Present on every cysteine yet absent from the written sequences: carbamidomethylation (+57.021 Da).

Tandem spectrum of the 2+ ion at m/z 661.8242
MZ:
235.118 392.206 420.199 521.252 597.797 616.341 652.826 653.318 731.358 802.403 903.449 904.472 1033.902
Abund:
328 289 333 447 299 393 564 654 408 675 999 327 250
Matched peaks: 616.34 y5, 802.40 y7, 903.45 y8, 597.80 y11++, 420.20 b5, 521.25 b6, 392.21 a5, 652.83 p-H2O++, 653.32 p-NH3++, 235.12 int(PH)
Suggested sequence: AGGPHTADEVVNR
Estimated confidence: very likely, 90%
PTMs: none | Calculated monoisotopic mass: 1321.6375 Da | Bond coverage: 4 of 12 | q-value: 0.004 | Source protein: Uncharacterized isochorismatase family protein YecD (yecD, P0ADI8) | Species: Escherichia coli | Peptide ends: one end was not made by the enzyme | Order not shown by the fragments: A1-G2, G3-H5, A7-D8, E9-R13

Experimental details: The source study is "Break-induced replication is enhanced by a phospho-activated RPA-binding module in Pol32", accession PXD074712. The study's record names Escherichia coli and Saccharomyces cerevisiae. The study asks whether the Pol32 subunit of DNA polymerase delta contains a phosphorylation-regulated RPA-binding module that promotes break-induced replication. Recombinant Trx-Pol32 RBM fusion protein, expressed in E. coli, was phosphorylated in vitro by different TAP-tagged yeast kinases. Phosphorylation sites were then mapped by mass spectrometry. Experimental condition: material: recombinant Trx-Pol32 RBM (aa 248-264) fusion protein expressed in E. coli; treatment: in vitro kinase reaction with TAP-tagged Cdc7. Protease used: trypsin. The mass spectrometer used was Orbitrap Exploris 480, with HCD as the fragmentation method.